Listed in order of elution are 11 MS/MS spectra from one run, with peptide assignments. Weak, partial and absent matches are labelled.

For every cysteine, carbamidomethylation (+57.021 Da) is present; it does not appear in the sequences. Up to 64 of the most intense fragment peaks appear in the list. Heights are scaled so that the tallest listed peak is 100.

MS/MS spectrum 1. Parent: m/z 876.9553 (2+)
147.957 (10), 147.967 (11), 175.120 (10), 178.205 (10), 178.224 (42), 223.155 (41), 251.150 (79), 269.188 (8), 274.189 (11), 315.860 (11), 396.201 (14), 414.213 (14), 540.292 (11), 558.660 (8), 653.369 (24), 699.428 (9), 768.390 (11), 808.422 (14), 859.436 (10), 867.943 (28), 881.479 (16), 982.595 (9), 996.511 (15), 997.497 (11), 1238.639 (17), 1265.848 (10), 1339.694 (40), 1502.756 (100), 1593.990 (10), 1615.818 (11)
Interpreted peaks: 1502.756 is y11; 251.150 is b2; 223.155 is a2; 1339.694 is y10; 867.943 is precursor-H2O^2+; 653.369 is y5; 1238.639 is y9; 881.479 is y7; 996.511 is y8; 396.201 is b3-H2O; 414.213 is b3; 808.422 is y12^2+; 274.189 is y2; 1615.818 is y12; 540.292 is y4; 768.390 is y6; 175.120 is y1
Best match: HLYTK(gg)DIDIHEVR (prob. 0.99)
Elemental formula: C77H121N23O24; Backbone bonds with an ion: 11 of 12; From protein: Heterogeneous nuclear ribonucleoprotein U (HNRNPU, Q00839); Observed mass: 1751.896 Da

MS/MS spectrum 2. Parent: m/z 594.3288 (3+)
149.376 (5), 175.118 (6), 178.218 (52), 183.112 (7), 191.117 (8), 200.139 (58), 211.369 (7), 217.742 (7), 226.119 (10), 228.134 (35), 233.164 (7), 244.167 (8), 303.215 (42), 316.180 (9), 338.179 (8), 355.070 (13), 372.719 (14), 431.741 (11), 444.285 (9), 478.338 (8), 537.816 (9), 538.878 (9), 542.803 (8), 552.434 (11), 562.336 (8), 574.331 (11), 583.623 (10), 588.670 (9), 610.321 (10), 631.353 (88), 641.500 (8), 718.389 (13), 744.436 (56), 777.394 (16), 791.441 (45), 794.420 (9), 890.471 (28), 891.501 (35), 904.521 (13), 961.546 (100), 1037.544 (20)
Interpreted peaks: 631.353 is y6; 744.436 is y7; 303.215 is y2; 891.501 is y8; 228.134 is internal-LGG; 890.471 is b6; 1037.544 is b7; 777.394 is b5; 372.719 is y7^2+; 574.331 is y5; 316.180 is y6^2+; 175.118 is y1
Best match: DK(gg)YKQIFLGGVDKR (prob. 0.55) or DKYK(gg)QIFLGGVDKR (prob. 0.45)
From protein: ADP/ATP translocase 2 (SLC25A5, P05141); Observed mass: 1779.965 Da

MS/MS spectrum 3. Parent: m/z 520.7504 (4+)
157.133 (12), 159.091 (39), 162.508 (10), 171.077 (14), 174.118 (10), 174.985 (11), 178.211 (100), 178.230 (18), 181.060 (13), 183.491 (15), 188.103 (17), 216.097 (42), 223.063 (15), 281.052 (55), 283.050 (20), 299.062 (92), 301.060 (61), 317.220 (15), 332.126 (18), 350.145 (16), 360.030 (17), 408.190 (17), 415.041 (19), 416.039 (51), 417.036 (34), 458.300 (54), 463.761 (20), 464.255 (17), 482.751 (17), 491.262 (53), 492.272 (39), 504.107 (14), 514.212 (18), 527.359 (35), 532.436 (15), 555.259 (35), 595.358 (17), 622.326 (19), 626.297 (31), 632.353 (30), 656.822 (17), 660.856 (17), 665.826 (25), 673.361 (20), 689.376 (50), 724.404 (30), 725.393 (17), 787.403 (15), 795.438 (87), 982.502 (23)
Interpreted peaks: 795.438 is y7; 458.300 is y4; 491.262 is y8^2+; 216.097 is b2; 159.091 is Imm-W; 724.404 is y6; 665.826 is y11^2+; 595.358 is y5; 188.103 is a2; 656.822 is y11-H2O^2+; 482.751 is y8-NH3^2+
Best match: NTEYK(gg)GEYWAEHPTIK (prob. 0.90)
Elemental formula: C94H134N24O30; Backbone bonds with an ion: 7 of 15; From protein: Probable E3 ubiquitin-protein ligase HERC4 (HERC4, Q5GLZ8); Observed mass: 2078.972 Da

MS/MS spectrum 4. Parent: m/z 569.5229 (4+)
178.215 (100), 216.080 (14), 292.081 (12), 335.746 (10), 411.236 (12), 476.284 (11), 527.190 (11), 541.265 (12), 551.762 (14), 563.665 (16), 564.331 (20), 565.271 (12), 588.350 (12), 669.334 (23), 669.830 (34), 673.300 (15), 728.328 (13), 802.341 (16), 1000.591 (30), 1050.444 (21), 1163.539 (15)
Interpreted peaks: 802.341 is y6; 1163.539 is y9; 673.300 is y5; 411.236 is b6^2+; 565.271 is precursor-NH3^4+; 527.190 is internal-EHEM
Best match: KAHEK(gg)ICMLTFEHEMEK (prob. 0.55) or K(gg)AHEKICMLTFEHEMEK (prob. 0.35)
From protein: E3 ubiquitin-protein ligase makorin-2 (MKRN2, Q9H000); Observed mass: 2274.062 Da

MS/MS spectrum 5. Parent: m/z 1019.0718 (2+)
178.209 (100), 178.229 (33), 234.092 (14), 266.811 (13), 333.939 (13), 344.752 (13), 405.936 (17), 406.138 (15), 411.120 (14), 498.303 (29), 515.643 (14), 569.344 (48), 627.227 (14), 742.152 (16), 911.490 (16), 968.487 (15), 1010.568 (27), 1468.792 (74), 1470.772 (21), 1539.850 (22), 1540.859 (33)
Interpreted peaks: 1468.792 is y12; 569.344 is b6; 1540.859 is y13 M+1; 498.303 is b5; 1010.568 is precursor-NH3^2+; 1539.850 is y13
Best match: KAQGIAPEDK(gg)AIQAELLK (prob. 0.45) or KAQGIAPEDKAIQAELLK(gg) (prob. 0.15) or none of these (prob. 0.40)
Observed mass: 2036.129 Da

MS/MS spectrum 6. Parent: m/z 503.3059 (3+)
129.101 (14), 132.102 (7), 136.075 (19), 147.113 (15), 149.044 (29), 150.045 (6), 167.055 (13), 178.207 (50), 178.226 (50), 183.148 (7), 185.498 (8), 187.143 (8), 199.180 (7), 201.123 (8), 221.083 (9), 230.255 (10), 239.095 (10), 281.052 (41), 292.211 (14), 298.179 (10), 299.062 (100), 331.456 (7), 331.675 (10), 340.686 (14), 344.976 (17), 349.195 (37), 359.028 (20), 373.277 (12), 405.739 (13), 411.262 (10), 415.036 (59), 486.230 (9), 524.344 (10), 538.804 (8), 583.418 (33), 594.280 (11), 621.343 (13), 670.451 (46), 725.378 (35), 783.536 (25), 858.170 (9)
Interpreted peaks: 670.451 is y6; 725.378 is b5; 583.418 is y5; 783.536 is y7; 147.113 is y1; 292.211 is y5^2+; 129.101 is y1-H2O; 373.277 is y3; 594.280 is b4-H2O; 411.262 is internal-LISP; 298.179 is internal-ISP; 187.143 is y3^2+
Best match: HK(gg)MTLISPIILK (prob. 0.90)
Elemental formula: C69H122N18O17S; Backbone bonds with an ion: 5 of 11; From protein: Lysine-specific demethylase 4B (KDM4B, O94953); Observed mass: 1506.896 Da

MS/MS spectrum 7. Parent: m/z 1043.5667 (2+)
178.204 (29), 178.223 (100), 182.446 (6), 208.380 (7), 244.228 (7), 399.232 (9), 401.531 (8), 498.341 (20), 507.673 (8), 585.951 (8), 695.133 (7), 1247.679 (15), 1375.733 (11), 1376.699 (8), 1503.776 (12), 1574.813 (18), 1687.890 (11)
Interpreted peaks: 498.341 is y4; 1574.813 is y14; 1247.679 is y11; 1503.776 is y13; 1375.733 is y12; 1687.890 is y15; 399.232 is b3
Best match: GK(gg)VLAQQGEYSEAIPILR (prob. 0.90)
Elemental formula: C92H152N26O29; Backbone bonds with an ion: 6 of 17; From protein: Peptidyl-prolyl cis-trans isomerase FKBP8 (FKBP8, Q14318); Observed mass: 2085.119 Da

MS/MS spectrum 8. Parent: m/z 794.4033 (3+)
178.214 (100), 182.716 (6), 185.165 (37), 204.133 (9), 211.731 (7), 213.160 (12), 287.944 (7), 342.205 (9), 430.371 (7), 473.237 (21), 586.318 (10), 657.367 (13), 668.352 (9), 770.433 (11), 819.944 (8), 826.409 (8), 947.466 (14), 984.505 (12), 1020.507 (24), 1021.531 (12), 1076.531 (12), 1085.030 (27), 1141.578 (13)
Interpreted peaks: 185.165 is a2; 1085.030 is y19^2+; 1020.507 is y18^2+; 473.237 is y5; 1141.578 is y20^2+; 657.367 is y7; 1076.531 is y19-NH3^2+; 213.160 is b2; 770.433 is y8; 586.318 is y6; 204.133 is y2; 342.205 is b3
Best match: VLEFK(gg)AHEGEIEDLALGPDGK (prob. 0.90)
Elemental formula: C105H165N27O36; Backbone bonds with an ion: 8 of 20; From protein: Guanine nucleotide-exchange factor SEC12 (PREB, Q9HCU5); Observed mass: 2380.188 Da

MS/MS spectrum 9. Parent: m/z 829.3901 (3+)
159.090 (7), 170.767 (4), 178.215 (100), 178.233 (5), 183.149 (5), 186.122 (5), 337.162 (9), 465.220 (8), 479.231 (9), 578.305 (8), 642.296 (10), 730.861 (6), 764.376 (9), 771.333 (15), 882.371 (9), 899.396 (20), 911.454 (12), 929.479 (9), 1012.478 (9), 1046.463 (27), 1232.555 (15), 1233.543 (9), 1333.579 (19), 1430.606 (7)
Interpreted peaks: 1046.463 is y8; 899.396 is y7; 1333.579 is y10; 1232.555 is y9; 771.333 is y6; 911.454 is b8; 642.296 is y5; 882.371 is y7-NH3; 764.376 is b7; 337.162 is b3; 479.231 is y4; 465.220 is b4; 578.305 is b5; 159.090 is Imm-W
Best match: AQHQLGEFK(gg)TWFQEYMNSK (prob. 0.99)
Elemental formula: C112H160N30O33S; Backbone bonds with an ion: 12 of 18; From protein: Nuclear pore complex protein Nup93 (NUP93, Q8N1F7); Observed mass: 2485.148 Da

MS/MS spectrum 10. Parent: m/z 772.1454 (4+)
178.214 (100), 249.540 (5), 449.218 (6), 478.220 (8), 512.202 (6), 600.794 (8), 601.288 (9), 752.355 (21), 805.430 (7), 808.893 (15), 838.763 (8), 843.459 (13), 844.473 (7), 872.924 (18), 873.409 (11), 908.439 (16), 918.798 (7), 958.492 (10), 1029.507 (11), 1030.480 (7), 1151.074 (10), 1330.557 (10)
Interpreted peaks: 752.355 is y13^2+; 872.924 is y15^2+; 908.439 is y16^2+; 808.893 is y14^2+; 1029.507 is y18^2+; 478.220 is y12^3+
Best match: LTTEEVIK(gg)ELAQIAGRPTEDEDEKEK (prob. 0.60) or none of these (prob. 0.40)
Observed mass: 3084.552 Da

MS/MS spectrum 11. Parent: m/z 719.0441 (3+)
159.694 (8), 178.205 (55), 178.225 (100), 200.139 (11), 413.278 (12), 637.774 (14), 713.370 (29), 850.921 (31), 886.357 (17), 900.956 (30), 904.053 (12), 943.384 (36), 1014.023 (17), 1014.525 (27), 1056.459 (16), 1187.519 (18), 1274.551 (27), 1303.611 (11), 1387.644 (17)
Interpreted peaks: 943.384 is y8; 850.921 is y15^2+; 713.370 is precursor-NH3^3+; 1274.551 is y11; 1014.525 is y18^2+ M+1; 1187.519 is y10; 1387.644 is y12; 886.357 is y7; 1014.023 is y18^2+; 1056.459 is y9; 637.774 is y11^2+; 413.278 is internal-IVSL
Best match: KNIVSLLLSMLGHDEDNTR (prob. 0.90)
Elemental formula: C91H155N27O31S; Backbone bonds with an ion: 8 of 18; From protein: Stalled ribosome sensor GCN1 (GCN1, Q92616); Observed mass: 2154.110 Da

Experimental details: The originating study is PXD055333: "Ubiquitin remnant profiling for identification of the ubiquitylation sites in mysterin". The sample material stems from Homo sapiens. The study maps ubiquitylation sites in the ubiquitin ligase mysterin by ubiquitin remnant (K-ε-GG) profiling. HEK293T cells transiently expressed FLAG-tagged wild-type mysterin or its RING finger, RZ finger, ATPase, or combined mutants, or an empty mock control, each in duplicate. Experimental condition: strain: HEK293T; material: cells; genotype: mysterin RING finger mutant (H4014N) overexpression; extract: K-ε-GG ubiquitin remnant peptide enrichment. Digested with trypsin. Instrument: Orbitrap Fusion Lumos (fragmentation by HCD).